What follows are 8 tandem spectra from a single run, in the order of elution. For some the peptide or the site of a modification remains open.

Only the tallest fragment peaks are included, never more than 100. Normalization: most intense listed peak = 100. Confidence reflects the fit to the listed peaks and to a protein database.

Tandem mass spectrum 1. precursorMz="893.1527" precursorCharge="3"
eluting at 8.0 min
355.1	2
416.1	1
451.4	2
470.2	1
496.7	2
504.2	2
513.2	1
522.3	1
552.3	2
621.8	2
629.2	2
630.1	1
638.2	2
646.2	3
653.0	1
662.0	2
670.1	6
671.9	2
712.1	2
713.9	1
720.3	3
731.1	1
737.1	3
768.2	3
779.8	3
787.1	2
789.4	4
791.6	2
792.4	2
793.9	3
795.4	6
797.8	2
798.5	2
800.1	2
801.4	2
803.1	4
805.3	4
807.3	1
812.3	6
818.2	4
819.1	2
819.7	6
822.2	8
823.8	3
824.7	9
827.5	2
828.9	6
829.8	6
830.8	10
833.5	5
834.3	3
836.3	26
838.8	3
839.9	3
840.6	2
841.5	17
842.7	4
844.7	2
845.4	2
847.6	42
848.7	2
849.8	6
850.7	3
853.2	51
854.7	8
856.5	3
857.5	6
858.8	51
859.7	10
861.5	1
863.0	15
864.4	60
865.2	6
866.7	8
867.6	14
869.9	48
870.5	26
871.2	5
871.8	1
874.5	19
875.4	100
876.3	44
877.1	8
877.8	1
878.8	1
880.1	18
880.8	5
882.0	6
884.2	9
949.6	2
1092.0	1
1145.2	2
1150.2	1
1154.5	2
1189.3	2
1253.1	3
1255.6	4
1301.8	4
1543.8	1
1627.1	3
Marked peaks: no assignments
Ranked matches: unassigned

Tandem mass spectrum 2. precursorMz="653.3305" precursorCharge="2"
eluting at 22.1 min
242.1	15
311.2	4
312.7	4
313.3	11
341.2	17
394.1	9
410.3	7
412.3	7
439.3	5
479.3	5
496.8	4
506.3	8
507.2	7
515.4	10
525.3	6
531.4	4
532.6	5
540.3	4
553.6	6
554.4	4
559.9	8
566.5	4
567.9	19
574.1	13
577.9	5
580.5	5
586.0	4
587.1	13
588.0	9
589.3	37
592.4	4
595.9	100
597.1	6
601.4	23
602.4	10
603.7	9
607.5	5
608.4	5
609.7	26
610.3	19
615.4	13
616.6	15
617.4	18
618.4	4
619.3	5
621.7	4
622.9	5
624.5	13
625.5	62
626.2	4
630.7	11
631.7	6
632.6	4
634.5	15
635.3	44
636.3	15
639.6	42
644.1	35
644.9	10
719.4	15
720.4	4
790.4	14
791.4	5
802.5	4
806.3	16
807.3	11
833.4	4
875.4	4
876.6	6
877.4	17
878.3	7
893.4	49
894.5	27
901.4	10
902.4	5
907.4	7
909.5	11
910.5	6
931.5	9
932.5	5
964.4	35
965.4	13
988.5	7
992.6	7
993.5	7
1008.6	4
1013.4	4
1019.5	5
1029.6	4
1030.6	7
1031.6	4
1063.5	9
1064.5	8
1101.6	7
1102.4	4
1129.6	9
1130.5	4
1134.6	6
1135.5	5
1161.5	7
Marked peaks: no assignments
Ranked matches: unassigned

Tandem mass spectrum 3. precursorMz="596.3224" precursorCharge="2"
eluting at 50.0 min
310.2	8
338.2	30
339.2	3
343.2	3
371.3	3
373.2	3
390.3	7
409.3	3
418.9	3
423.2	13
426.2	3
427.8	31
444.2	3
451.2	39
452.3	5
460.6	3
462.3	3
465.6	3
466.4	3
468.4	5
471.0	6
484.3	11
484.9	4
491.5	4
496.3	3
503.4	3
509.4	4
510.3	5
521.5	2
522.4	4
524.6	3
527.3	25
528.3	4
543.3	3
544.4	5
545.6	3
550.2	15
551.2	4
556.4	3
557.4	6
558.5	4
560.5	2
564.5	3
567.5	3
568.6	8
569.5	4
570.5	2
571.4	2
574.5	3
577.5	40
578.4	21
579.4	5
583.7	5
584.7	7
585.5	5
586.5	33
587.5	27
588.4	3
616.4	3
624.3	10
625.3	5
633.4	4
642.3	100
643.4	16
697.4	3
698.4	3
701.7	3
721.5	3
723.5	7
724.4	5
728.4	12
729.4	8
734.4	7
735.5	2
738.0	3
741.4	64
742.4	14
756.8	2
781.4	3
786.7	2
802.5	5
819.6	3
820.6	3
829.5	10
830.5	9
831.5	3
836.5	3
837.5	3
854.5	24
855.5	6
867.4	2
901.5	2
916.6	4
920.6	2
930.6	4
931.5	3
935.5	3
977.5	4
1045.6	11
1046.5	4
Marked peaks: y5 = 642.3, y6 = 741.4, b4 = 451.2, y7²⁺ = 427.8, b3 = 338.2, y4 = 527.3, y7 = 854.5, y5 iso1 = 643.4, y6 iso1 = 742.4, y8²⁺ = 484.3, b9 = 1045.6, y5-H2O = 624.3, y3 = 390.3, y7 iso1 = 855.5, b7 = 802.5, b4 iso1 = 452.3, y4 iso1 = 528.3, b9 iso1 = 1046.5, b8 = 916.6, y7-H2O = 836.5, y3-NH3 = 373.2
Ranked matches:
#1 (pyro)-QLILVDHNEK [almost certain, 99%]

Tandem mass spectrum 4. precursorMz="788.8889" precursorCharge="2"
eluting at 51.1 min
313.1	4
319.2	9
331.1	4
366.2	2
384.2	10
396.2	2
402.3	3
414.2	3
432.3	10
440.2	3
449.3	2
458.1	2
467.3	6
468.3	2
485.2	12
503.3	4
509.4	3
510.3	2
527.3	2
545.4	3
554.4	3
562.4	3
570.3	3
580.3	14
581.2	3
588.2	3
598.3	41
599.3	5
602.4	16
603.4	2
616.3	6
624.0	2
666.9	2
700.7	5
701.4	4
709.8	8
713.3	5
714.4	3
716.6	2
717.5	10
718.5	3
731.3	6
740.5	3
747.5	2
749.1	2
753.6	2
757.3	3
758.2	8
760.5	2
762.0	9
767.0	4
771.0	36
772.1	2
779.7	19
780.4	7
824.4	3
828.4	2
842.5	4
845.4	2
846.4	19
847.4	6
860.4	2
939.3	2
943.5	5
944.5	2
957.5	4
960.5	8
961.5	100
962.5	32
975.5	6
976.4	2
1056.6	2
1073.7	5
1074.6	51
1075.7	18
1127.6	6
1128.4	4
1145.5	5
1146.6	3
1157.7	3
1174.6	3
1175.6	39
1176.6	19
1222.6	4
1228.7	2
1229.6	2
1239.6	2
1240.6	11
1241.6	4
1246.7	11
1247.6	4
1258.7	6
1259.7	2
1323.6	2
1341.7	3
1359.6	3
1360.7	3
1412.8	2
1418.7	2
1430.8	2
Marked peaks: no assignments
Ranked matches: no confident match

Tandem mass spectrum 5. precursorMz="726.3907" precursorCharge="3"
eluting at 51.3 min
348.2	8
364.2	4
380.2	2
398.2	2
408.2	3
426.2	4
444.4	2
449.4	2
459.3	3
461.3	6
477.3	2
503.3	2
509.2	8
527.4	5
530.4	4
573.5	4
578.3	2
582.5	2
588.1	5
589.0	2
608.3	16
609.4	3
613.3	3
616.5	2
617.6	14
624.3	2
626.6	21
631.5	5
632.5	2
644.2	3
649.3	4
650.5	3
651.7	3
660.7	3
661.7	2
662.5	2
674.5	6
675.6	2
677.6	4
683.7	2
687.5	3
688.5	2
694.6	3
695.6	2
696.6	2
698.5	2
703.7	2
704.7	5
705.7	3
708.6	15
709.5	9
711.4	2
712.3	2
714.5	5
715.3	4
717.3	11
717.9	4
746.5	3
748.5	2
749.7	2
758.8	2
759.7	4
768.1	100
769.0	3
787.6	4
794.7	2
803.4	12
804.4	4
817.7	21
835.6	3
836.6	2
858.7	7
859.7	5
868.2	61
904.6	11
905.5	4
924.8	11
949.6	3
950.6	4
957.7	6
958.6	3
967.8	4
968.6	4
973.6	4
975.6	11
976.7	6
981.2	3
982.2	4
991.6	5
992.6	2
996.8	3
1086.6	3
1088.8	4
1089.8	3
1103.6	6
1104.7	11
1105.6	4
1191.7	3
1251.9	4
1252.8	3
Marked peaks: no assignments
Ranked matches: unidentified

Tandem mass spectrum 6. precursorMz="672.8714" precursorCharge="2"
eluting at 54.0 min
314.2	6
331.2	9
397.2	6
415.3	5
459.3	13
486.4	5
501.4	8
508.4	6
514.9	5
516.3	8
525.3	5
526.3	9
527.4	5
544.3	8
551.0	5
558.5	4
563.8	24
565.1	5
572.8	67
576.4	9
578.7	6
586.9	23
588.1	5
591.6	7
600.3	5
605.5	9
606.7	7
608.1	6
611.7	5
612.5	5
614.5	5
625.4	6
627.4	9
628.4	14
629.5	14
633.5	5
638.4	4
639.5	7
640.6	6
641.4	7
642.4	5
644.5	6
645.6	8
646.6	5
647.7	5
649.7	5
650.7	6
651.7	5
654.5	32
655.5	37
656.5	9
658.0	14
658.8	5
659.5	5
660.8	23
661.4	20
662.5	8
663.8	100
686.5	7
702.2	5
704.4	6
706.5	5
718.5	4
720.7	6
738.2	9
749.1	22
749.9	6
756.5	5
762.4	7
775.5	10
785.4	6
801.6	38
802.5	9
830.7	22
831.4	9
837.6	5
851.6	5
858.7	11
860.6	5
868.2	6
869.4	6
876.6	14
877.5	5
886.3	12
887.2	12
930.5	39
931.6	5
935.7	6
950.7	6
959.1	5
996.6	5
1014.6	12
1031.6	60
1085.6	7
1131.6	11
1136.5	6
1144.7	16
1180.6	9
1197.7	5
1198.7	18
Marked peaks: no assignments
Ranked matches: none found

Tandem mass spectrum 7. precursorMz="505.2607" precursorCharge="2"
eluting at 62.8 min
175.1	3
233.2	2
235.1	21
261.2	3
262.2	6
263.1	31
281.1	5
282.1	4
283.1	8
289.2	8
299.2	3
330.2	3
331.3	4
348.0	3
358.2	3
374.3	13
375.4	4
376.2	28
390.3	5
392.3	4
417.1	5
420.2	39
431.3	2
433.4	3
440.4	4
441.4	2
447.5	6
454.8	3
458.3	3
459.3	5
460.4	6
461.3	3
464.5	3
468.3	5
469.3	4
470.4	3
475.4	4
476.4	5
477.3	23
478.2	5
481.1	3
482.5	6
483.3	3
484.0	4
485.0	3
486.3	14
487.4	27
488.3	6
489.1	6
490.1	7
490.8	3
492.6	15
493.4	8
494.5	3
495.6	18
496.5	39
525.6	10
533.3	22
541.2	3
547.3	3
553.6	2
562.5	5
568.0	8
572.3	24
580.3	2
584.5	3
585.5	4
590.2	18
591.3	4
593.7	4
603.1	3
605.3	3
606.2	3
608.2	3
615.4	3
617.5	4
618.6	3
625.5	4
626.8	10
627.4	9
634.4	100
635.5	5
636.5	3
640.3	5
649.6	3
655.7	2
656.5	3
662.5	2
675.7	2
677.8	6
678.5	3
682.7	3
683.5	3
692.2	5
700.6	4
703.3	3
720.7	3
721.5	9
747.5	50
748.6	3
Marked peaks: y5 = 634.4, y6 = 747.5, y3 = 420.2, precursor-H2O²⁺ = 496.5, b2 = 263.1, b3 = 376.2, b5-H2O = 572.3, b4 = 477.3, y4 = 533.3, a2 = 235.1, b5 = 590.2, y6²⁺ = 374.3, b6 = 721.5, y2 = 289.2, b4-H2O = 459.3, y5 iso1 = 635.5, b4 iso1 = 478.2, b5 iso1 = 591.3, b3-H2O = 358.2, y6 iso1 = 748.6, y1 = 175.1
Ranked matches:
#1 DFITLMNR [highly likely, 95%]

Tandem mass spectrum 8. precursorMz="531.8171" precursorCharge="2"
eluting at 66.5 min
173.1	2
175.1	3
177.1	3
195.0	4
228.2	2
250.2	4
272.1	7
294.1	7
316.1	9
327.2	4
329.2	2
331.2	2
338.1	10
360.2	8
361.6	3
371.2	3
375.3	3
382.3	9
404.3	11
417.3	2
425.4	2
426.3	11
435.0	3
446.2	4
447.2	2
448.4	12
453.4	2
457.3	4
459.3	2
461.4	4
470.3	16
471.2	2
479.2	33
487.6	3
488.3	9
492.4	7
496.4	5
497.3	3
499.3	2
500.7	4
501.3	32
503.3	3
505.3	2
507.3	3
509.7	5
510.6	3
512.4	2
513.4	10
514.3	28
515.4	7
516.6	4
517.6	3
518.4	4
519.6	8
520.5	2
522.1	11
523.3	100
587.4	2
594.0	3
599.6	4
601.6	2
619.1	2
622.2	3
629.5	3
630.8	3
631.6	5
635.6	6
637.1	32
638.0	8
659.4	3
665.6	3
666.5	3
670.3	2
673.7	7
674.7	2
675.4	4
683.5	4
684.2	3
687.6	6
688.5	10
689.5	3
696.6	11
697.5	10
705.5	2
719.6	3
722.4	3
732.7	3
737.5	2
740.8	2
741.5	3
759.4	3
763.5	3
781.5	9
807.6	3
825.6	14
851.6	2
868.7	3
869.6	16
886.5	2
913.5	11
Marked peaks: no assignments
Ranked matches: not identified

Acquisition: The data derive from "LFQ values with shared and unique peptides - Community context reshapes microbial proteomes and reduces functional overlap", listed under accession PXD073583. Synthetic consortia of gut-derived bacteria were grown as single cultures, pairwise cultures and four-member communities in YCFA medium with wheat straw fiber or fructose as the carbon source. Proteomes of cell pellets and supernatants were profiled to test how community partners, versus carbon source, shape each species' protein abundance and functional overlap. Sample details: medium: YCFA medium. The peptides come from proteins digested with trypsin. Fragmentation by CID. Fragment m/z values are accurate only to about 0.5.